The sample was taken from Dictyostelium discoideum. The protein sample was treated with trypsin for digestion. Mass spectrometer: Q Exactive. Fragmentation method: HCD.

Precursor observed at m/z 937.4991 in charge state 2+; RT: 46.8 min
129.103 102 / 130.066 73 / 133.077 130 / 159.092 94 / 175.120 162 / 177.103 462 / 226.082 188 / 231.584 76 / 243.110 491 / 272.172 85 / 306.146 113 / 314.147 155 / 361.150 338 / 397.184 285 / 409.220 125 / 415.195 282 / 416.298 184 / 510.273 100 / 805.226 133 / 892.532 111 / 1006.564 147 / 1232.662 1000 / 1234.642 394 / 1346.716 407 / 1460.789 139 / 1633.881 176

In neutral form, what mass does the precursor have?
1872.984 Da [(m/z − 1.00728) × 2].

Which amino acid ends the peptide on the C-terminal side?
R, arginine.

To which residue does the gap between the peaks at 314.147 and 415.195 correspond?
Subtraction gives 101.048, which matches the residue mass of threonine (T) (101.048).

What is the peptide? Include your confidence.
NQATLNPENTIFDIKR
Assignment confidence: 99%

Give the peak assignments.
y1: 175.12
y3: 416.30
y7: 892.53
y8: 1006.56
y10: 1232.66
y11: 1346.72
b2: 243.11
b3: 314.15
b4: 415.20
b2-NH3: 226.08
b4-H2O: 397.18
b5-H2O: 510.27

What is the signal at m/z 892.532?
Peak m/z 892.532 -> y7: the last 7 residues (TIFDIKR), charge 1+.

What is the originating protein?
Luminal-binding protein 2 (bip2, Q8T869), residues 85 to 100.